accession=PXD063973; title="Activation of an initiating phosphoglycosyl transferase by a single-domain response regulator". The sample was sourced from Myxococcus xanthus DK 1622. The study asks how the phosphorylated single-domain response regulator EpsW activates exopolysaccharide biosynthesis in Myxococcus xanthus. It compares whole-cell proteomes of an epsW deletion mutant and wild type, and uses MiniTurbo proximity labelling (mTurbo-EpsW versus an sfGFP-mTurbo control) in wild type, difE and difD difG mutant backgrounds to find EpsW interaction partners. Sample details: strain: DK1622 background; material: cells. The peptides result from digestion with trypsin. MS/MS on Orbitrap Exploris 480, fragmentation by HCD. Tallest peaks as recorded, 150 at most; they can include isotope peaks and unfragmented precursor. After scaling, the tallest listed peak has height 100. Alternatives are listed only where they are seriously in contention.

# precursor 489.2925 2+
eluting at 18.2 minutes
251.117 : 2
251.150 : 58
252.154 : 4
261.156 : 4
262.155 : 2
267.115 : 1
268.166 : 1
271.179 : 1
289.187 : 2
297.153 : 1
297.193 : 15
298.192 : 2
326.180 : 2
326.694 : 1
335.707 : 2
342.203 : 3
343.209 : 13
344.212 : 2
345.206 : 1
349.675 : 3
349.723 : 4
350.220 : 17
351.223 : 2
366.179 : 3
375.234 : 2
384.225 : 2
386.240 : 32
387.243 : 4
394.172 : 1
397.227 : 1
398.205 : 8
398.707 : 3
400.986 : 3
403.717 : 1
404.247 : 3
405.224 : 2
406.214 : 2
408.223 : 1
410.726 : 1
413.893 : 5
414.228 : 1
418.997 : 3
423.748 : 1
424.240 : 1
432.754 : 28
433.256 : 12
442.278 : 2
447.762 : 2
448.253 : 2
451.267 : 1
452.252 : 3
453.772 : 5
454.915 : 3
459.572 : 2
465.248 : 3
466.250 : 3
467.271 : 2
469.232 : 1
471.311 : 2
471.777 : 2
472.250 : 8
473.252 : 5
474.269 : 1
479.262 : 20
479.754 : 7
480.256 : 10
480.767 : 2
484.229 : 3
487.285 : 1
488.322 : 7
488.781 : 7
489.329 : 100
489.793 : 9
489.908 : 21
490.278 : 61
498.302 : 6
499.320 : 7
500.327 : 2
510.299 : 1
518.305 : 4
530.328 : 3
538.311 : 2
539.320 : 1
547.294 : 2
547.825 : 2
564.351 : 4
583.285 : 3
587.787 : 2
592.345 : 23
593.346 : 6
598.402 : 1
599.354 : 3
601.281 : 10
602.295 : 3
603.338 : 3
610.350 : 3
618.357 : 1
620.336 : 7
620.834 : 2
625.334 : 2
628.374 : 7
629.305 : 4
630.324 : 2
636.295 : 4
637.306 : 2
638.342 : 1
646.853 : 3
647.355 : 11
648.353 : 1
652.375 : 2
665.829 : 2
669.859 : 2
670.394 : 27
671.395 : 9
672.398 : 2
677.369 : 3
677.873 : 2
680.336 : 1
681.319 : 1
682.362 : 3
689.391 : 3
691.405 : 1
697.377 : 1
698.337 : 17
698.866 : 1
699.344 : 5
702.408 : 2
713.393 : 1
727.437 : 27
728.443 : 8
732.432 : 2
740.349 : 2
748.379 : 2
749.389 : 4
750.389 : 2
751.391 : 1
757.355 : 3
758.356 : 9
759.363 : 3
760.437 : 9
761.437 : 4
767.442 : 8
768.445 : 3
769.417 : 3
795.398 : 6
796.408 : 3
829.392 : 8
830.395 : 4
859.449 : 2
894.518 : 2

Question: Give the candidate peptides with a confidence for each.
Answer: LHVEIPAKA (99%)

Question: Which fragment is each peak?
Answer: b2 251.150; y4 386.240; y8^2 432.754; y7 727.437; b5 592.345; b4 479.262; b3 350.220; int(PAK) 297.193; y8^2 isotope 433.256; b7 760.437; y7 isotope 728.443; y6 628.374; y5 499.320; b5 isotope 593.346; b2 isotope 252.154; y4 isotope 387.243; a5 564.351; b7 isotope 761.437; int(VEI) 342.203; y6-H2O 610.350; int(HVE) 366.179; b3 isotope 351.223; y3 289.187; y5 isotope 500.327; a4 451.267; b6^2 345.206; y3-H2O 271.179; y8-NH3^2 424.240; y8-H2O^2 423.748

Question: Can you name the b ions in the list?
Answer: b2, b3, b4, b5, b6 and b7.

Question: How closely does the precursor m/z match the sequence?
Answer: With a calculated m/z of 489.2926, the error comes to -0.1 ppm.

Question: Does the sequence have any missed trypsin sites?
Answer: missed=1; after K8.

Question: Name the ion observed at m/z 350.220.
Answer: Ion: b3. m/z: 350.220. Corresponds to the first 3 residues (LHV), charge 1+.